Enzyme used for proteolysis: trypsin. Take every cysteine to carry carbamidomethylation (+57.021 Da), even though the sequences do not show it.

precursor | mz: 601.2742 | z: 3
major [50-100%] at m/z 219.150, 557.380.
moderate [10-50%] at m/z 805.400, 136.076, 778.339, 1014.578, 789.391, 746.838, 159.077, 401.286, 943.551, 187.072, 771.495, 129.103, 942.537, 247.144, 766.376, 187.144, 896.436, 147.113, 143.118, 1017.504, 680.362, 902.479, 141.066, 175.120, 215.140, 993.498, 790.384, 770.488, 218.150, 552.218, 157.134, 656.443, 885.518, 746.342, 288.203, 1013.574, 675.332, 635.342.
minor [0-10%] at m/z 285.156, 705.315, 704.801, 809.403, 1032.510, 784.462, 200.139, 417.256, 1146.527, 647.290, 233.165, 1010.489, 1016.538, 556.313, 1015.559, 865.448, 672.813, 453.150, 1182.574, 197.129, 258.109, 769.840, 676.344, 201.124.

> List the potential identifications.
FVFDM[Oxidation]EDINEENRK (very high)

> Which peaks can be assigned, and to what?
129.10 -> y1-H2O, 147.11 -> y1, 219.15 -> a2, 247.14 -> b2, 417.26 -> y3, 647.29 -> y10^2+, 675.33 -> y5, 704.80 -> y11^2+, 746.34 -> y12-CH4SO^2+, 746.84 -> y12-CH4SO^2+ M+1, 769.84 -> y12-NH3^2+, 778.34 -> y12^2+, 789.39 -> y6, 902.48 -> y7, 1017.50 -> y8, 1146.53 -> y9
Further peaks fit a co-eluting peptide: GEAGDNVGVLLR (2+, m/z 600.32): 175.12 -> y1, 187.07 -> b2, 258.11 -> b3, 288.20 -> y2, 401.29 -> y3, 557.38 -> y5, 656.44 -> y6, 770.49 -> y7, 885.52 -> y8, 942.54 -> y9, 1013.57 -> y10